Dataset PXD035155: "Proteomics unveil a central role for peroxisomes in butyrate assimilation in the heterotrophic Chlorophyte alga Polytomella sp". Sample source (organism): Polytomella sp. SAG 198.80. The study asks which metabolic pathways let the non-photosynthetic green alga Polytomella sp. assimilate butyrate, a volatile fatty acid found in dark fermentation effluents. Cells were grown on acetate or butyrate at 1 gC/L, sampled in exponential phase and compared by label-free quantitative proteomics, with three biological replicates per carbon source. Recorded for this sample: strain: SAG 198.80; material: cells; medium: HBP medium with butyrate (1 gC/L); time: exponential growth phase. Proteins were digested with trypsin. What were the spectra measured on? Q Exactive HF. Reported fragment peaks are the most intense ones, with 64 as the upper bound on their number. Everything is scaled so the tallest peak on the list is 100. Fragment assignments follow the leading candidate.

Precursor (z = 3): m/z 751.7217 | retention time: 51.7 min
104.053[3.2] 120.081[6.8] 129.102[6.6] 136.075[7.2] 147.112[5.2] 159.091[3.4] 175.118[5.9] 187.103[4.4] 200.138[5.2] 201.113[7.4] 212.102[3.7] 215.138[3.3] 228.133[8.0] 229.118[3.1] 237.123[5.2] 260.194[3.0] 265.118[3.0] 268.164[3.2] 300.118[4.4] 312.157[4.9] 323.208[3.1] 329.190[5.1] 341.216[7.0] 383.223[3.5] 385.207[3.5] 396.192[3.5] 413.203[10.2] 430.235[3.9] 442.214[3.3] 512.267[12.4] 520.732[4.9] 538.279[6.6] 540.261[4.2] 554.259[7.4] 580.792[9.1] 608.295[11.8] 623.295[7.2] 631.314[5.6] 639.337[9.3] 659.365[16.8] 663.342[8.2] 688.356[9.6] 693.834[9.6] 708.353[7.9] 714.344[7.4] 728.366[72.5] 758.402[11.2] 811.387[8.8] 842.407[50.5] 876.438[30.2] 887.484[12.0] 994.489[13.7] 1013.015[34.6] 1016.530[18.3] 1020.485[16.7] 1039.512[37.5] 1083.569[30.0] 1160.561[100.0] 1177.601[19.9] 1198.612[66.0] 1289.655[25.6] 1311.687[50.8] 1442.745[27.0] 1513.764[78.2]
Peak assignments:
* 175.118 = y1 +R
* 329.190 = y3 +PG
* 430.235 = y4 +T
* 631.314 = y6 +SN
* 728.366 = y7 +P
* 842.407 = y8 +N
* 1083.569 = y10 +KL
* 1198.612 = y11 +D
* 1311.687 = y12 +I
* 1442.745 = y13 +M
* 1513.764 = y14 +A
* 1013.015 = y19^2+
* 811.387 = b8
* 200.138 = int(LN-CO)
* 212.102 = int(NP)
* 228.133 = int(LN)
* 229.118 = int(DL)
* 300.118 = int(PSD)
* 413.203 = int(PSDL)
* 512.267 = int(PSDLV)
* 104.053 = imm(M)
Interpretation: MPPSDLVAMIDKLNPSNTPGR
Estimated confidence: 90%
Mods: none
Elemental formula: C96H161N27O31S2
From protein: Phospho-2-dehydro-3-deoxyheptonate aldolase (PPAR00522_LOCUS17952, A0A7S0YNX8)
Precursor neutral mass: 2252.143 Da
Order taken from the database: M1-P2, P3-V7, K12-L13, S16-N17, P19-G20